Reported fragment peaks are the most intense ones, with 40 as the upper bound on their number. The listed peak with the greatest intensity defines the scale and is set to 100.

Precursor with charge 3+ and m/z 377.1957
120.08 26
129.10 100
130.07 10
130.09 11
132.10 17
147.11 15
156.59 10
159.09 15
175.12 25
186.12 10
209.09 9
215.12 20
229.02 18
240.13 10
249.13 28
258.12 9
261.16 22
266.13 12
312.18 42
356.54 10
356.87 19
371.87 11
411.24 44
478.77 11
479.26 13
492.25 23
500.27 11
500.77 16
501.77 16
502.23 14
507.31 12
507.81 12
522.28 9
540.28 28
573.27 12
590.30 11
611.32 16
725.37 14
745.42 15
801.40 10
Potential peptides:
* KEFNAEVHR | secure
Modified residues: none | Calculated monoisotopic mass: 1128.5676 Da | Mass error: -2.1 ppm | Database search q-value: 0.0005 | Taxon: Homo sapiens | Order not shown by the fragments: K1-F3
Ion assignments:
175.12 y1
312.18 y2
156.59 y2^2+
411.24 y3
540.28 y4
611.32 y5
725.37 y6
590.30 b5
522.28 y4-18
240.13 b2-18
502.23 b4-17
573.27 b5-17
120.08 imm. F

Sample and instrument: The sample originates from Homo sapiens. Sample conditions: material: frontal cortex; clinical group: Alzheimer's disease. Cleaved with Lys-N. MS2 spectra: HCD, acquired on Orbitrap Eclipse.